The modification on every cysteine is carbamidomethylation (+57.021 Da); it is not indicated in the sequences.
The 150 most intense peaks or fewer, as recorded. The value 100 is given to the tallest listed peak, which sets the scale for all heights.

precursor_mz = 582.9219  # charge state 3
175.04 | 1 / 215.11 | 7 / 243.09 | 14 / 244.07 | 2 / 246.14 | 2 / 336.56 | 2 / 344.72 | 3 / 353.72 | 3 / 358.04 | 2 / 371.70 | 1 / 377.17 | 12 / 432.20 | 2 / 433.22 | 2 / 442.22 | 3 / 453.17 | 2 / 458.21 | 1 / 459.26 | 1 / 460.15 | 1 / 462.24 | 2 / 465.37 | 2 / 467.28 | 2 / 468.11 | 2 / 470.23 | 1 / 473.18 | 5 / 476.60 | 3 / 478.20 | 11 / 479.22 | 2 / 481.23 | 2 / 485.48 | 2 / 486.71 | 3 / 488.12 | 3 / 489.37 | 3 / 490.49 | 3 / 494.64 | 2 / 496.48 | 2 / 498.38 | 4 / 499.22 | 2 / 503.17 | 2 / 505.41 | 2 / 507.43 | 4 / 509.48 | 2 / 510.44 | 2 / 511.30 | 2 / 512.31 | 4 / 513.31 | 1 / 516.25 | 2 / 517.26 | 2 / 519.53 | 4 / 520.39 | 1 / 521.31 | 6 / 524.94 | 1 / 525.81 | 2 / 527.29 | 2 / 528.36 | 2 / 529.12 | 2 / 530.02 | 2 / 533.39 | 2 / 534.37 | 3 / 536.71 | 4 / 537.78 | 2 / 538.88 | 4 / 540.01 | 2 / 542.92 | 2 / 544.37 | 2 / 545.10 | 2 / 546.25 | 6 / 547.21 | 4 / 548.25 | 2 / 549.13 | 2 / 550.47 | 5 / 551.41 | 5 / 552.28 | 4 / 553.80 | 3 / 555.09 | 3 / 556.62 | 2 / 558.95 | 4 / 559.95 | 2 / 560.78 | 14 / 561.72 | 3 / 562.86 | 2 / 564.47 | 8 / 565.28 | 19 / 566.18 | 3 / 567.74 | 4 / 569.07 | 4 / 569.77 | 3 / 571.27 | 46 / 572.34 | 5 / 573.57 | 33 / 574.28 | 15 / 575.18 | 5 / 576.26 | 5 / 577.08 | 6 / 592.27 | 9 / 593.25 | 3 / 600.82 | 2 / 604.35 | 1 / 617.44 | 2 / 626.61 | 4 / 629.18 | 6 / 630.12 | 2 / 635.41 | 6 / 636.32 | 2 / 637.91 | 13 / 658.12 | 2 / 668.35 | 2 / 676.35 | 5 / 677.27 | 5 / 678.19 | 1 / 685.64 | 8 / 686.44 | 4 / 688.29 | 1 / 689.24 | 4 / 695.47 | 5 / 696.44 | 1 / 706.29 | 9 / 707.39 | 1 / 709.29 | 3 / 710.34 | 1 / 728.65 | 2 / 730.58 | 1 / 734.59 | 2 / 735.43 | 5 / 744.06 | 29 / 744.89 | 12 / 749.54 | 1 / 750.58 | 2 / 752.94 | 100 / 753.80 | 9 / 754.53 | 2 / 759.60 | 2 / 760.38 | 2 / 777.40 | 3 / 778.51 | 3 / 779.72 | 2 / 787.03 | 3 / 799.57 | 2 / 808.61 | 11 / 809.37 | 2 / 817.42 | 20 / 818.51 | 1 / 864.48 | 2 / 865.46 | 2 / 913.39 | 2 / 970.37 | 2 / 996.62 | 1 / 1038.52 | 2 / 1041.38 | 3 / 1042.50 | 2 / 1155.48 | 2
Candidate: LEDDVHSSSANNTSDR
Confidence: confident
Next best: none
Modifications: none
Error: -0.8 ppm
Matched intensity: 39%
Cleavages seen: 10 of 15
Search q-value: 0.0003
Measured neutral mass: 1745.744 Da
Order not shown by the fragments: V5-H6, S14-R16
Interpreted peaks: 215.11: a2 | 243.09: b2 | 377.17: y3 | 442.22: b8 2+ | 473.18: b4 | 478.20: y4 | 479.22: y4 iso1 | 574.28: y5-H2O | 592.27: y5 | 593.25: y5 iso1 | 637.91: y12 2+ | 685.64: b13 2+ | 689.24: y6-NH3 | 706.29: y6 | 707.39: y6 iso1 | 709.29: b6 | 710.34: b6 iso1 | 744.06: y14-H2O 2+ | 752.94: y14 2+ | 777.40: y7 | 808.61: y15-H2O 2+ | 817.42: y15 2+ | 970.37: b9 | 1041.38: b10 | 1042.50: b10 iso1

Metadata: The sample: run type: standard; material: synthetic tryptic peptide pool. Setup: Orbitrap Fusion ETD, CID. Fragments were measured at unit resolution, so match them within 0.5 m/z. The peptides are synthetic standards.